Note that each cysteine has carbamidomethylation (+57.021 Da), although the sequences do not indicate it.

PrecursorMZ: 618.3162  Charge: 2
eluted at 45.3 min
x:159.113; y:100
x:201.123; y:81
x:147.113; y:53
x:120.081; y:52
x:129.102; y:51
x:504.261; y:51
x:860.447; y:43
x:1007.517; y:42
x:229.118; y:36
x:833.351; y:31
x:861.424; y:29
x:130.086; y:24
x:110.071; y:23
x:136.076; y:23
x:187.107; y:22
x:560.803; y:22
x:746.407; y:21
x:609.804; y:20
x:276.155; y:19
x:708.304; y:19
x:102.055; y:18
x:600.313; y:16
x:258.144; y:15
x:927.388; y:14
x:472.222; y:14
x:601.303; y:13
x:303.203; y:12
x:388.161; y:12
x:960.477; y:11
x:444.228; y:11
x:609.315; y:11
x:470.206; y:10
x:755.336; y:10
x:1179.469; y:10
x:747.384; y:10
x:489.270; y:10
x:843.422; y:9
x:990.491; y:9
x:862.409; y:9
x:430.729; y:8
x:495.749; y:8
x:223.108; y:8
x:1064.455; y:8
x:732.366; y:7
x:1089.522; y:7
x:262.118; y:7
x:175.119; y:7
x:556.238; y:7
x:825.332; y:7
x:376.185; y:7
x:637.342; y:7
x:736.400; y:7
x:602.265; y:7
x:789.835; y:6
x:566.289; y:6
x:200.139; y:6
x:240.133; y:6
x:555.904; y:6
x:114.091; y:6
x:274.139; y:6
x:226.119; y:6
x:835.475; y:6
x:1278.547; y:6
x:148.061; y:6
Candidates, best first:
- DLFNKENVEK, 0.99
Mods: none
Molecular formula: C54H86N14O19
Backbone bonds with an ion: 7 of 9
Measured neutral mass: 1234.618 Da
Annotation:
y1 147.113
y2 276.155
y4 489.270
y6 746.407
y7 860.447
y7(2+) 430.729
y8 1007.517
y8(2+) 504.261
y9(2+) 560.803
b2 229.118
b3 376.185
b8 960.477
b9 1089.522
y1-H2O 129.102
y1-NH3 130.086
y2-H2O 258.144
y7-NH3 843.422
y8-NH3 990.491
y8-NH3(2+) 495.749
b4-H2O 472.222
b5-H2O 600.313
b5-NH3 601.303
a2 201.123
prec-H2O(2+) 609.315
prec-NH3(2+) 609.804
int(FN) 262.118
imm(E) 102.055
imm(F) 120.081

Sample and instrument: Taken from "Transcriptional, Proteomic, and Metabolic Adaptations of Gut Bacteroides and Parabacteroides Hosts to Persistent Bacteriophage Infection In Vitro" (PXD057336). Protease: trypsin. For these measurements the instrument was Orbitrap Exploris 480 and fragmentation was done by HCD.